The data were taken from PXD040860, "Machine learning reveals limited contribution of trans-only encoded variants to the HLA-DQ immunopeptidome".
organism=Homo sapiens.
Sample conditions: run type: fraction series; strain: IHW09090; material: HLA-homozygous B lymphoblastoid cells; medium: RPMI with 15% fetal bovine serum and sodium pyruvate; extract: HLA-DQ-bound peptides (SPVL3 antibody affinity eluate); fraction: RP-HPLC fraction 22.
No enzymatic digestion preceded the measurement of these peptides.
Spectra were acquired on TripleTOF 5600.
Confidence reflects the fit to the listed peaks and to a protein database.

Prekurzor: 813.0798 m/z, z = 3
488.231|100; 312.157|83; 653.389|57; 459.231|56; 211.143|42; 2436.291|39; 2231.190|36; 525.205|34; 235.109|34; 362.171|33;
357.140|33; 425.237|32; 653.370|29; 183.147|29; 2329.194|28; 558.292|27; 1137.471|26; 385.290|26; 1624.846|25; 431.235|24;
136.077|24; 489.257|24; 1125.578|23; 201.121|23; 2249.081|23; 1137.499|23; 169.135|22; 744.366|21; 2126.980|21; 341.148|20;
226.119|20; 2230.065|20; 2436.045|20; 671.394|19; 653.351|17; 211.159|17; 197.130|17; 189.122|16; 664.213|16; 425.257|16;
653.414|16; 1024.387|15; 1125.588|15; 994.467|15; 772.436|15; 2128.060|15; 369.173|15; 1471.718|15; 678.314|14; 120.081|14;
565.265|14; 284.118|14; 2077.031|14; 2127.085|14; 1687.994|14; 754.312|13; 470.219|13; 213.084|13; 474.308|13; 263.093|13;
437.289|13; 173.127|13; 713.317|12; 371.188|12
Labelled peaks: y2 +VA 189.122; y5 +QAT 489.257; y20 2128.060; b2 +LP 211.143; b4 +VD 425.237; b7 +FVT 772.436; b19 2077.031; b21 +AT 2249.081; b6-H2O 653.370; a2 183.147; Imm-F 120.081
Rank 1: LPVDFVTADKFDENAKTGQATVA
Assignment confidence: very likely
Modifications: none; Formula: C108H169N27O37; Calculated monoisotopic mass: 2436.2173 Da; Matched intensity: 16%; Backbone bonds with an ion: 7 of 22; Source protein: Phosphoglycerate kinase 1 (PGK1, P00558); Protein positions: 282-304; Order not fixed by the main ion series: L1-P2, F5-T7, A8-G18, A20-T21, V22-A23